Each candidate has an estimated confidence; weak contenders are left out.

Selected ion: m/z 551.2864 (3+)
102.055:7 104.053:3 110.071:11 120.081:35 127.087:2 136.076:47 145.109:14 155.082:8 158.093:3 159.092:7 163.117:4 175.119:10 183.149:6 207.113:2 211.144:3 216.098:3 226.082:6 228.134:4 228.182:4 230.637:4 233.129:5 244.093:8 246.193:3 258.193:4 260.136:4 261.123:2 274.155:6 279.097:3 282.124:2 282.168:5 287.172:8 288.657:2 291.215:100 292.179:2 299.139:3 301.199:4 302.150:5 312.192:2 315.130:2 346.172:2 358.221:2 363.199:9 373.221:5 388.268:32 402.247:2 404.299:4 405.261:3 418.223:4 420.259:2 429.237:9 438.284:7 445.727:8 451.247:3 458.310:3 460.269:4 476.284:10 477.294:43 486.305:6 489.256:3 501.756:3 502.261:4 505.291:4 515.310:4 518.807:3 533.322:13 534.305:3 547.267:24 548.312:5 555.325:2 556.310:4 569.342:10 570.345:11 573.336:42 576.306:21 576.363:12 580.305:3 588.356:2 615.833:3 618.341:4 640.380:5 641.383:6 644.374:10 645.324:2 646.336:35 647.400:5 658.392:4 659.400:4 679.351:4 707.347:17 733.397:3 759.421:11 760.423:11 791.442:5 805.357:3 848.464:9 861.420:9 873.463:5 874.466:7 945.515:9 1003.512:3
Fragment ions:
mz,ion
175.119,y1+ +R
363.199,y3+ +TS
476.284,y4+ +L
573.336,y5+ +P
287.172,y5++
644.374,y6+ +A
791.442,y7+ +F
848.464,y8+ +G
945.515,y9+ +P
282.168,b1+ +[iTRAQ4plex]-H
429.237,b2+ +F
576.306,b3+ +F
288.657,b3++
707.347,b4+ +M
861.420,b6+ +PG
158.093,y1-NH3+
346.172,y3-NH3+
555.325,y5-H2O+
556.310,y5-NH3+
548.312,a3+
679.351,a4+
302.150,internal PGF
312.192,internal PLT
104.053,imm M
110.071,imm H
120.081,imm F
145.109,tag ion
Candidate peptides:
1) [iTRAQ4plex]-HFFMPGFAPLTSR (confidence 99%)
Formula: C76[13C]3H114N19[15N]O17S
Calculated mass: 1650.8463 Da
Precursor error: -5.4 ppm
Explained intensity: 31%
Backbone bonds with an ion: 11 of 12
Precursor neutral mass: 1650.837 Da
Cleavage: one end was not made by the enzyme

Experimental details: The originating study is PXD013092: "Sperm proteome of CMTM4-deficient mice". Sample from Mus musculus. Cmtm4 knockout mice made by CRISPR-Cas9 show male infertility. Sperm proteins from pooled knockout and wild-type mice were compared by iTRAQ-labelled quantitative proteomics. Experimental condition: material: sperm; itraq mix: Cmtm4 knockout and wild type. Digestion of the proteins employed trypsin. The data come from Q Exactive.